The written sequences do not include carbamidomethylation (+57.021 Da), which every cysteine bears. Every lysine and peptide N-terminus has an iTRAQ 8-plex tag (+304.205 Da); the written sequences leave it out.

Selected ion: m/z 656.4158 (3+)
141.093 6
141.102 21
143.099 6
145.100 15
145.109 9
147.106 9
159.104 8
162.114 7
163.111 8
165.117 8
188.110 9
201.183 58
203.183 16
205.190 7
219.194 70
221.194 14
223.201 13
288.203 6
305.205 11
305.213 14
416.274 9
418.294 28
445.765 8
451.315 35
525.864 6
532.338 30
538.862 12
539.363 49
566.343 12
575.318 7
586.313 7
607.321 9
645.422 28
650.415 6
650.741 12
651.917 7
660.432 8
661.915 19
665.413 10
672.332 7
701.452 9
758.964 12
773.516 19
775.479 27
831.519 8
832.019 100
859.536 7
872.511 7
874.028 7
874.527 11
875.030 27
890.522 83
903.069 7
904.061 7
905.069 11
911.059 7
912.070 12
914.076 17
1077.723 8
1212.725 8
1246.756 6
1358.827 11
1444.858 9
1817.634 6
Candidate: INIKPQVDK
Probability: 99%
Other possibilities: -
Mods: only the fixed ones
Measured neutral mass: 1966.226 Da
Order taken from the database: P5-Q6
Fragment matches:
305.21	whole tag
418.29	b1
445.77	y5^2+
451.32	y1
532.34	b2
539.36	b4^2+
566.34	y2
645.42	b3
650.42	p-H2O^3+
650.74	p-NH3^3+
651.92	b6^2+
660.43	int. NIK
661.92	y6^2+
665.41	y3
701.45	b7^2+
758.96	b8^2+
775.48	y8^2+
872.51	y5-H2O
890.52	y5
1077.72	b4

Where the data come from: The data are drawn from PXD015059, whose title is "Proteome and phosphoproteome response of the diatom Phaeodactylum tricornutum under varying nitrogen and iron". Sample: Phaeodactylum tricornutum. Sample details: material: cells; fraction: fraction 2. Data acquired on LTQ Orbitrap Velos.